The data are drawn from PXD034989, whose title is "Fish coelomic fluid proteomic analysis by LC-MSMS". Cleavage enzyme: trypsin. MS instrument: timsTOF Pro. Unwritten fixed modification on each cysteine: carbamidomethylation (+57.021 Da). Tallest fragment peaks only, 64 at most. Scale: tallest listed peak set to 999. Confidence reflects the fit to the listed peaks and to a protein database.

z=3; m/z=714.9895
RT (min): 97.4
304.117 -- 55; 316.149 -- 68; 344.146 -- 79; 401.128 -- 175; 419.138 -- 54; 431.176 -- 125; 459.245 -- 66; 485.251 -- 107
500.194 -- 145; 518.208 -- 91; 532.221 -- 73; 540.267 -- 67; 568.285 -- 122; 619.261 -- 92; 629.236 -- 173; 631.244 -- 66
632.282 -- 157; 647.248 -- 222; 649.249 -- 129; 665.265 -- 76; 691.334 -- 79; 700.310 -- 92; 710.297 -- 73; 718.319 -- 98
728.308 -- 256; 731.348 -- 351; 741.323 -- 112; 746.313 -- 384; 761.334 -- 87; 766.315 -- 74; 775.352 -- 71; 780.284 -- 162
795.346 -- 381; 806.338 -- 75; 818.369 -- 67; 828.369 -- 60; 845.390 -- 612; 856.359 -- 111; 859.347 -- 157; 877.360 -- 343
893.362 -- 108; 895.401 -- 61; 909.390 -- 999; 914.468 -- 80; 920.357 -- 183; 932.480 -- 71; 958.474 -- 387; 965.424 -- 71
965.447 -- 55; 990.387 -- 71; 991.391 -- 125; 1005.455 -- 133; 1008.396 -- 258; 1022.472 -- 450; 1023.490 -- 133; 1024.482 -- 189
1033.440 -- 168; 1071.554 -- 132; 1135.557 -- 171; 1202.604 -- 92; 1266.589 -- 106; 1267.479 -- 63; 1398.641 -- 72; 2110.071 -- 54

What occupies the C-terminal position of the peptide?
R, that is, arginine.

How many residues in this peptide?
Residues: 17.

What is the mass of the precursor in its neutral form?
Multiplying (m/z − 1.00728) by 3 gives a neutral mass of 2141.947 Da.

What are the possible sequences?
1. DLDSDTVMMLINYM[Oxidation]YFR, probability 99%

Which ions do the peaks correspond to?
316.149 -> a3; 344.146 -> b3; 419.138 -> DSDT internal; 431.176 -> b4; 485.251 -> y3; 568.285 -> y8 2+; 629.236 -> b6-H2O; 632.282 -> y4; 647.248 -> b6; 718.319 -> a7; 728.308 -> b7-H2O; 731.348 -> y5-CH4SO; 746.313 -> b7; 795.346 -> y5; 845.390 -> y6-CH4SO; 859.347 -> b8-H2O; 877.360 -> b8; 909.390 -> y6; 958.474 -> y7-CH4SO; 990.387 -> b9-H2O; 1005.455 -> y7-NH3; 1008.396 -> b9; 1022.472 -> y7; 1071.554 -> y8-CH4SO; 1135.557 -> y8; 1202.604 -> y9-CH4SO; 1266.589 -> y9

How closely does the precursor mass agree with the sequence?
Error -0.2 ppm vs. calculated m/z 714.9897.

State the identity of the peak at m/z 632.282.
The m/z 632.282 peak is y4, meaning the last 4 residues (MYFR), charge 1+.